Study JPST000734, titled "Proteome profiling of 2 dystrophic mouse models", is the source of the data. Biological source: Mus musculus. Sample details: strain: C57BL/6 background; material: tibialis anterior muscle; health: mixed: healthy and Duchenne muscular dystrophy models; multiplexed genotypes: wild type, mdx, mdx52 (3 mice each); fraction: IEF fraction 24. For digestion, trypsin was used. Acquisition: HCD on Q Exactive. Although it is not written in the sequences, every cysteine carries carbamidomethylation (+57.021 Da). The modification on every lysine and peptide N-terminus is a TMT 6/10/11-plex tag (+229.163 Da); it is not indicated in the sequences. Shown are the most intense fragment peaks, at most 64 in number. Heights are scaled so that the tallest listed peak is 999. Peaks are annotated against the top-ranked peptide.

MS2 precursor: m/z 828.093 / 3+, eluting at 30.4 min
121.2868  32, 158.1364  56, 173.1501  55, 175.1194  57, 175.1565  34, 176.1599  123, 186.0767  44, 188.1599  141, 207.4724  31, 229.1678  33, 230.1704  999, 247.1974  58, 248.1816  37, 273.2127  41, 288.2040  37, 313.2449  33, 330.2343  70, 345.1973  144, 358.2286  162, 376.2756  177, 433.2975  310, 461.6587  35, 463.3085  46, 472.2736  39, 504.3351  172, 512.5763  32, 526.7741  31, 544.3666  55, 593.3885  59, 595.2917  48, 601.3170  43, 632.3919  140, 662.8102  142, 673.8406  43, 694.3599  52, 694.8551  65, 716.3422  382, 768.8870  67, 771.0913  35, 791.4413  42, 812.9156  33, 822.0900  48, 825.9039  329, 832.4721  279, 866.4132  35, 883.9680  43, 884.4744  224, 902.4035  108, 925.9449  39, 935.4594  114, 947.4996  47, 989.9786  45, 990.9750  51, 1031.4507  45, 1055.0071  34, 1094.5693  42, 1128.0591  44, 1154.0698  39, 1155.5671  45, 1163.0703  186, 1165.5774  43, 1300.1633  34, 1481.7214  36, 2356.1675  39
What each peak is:
376.28  y(1)
433.30  y(2)
504.34  y(3)
632.39  y(4)
832.47  y(6)
947.50  y(7)
1094.57  y(8)
883.97  y(12)(2+)
358.23  b(1)
472.27  b(2)
601.32  b(3)
716.34  b(4)
902.40  b(6)
1031.45  b(7)
694.86  b(8)(2+)
825.90  b(10)(2+)
925.94  b(12)(2+)
989.98  b(13)(2+)
330.23  a(1)
822.09  parent-H2O(3+)
230.17  intact tag
Best hit: QNEDGEEKFDAEQAGK, probability 99%
PTMs: only the fixed ones; Chemical formula: C97[13C]12H171N24[15N]3O38; Theoretical neutral mass: 2481.2592 Da; Intensity explained: 58%; Taxon: Mus musculus; Precursor neutral mass: 2481.257 Da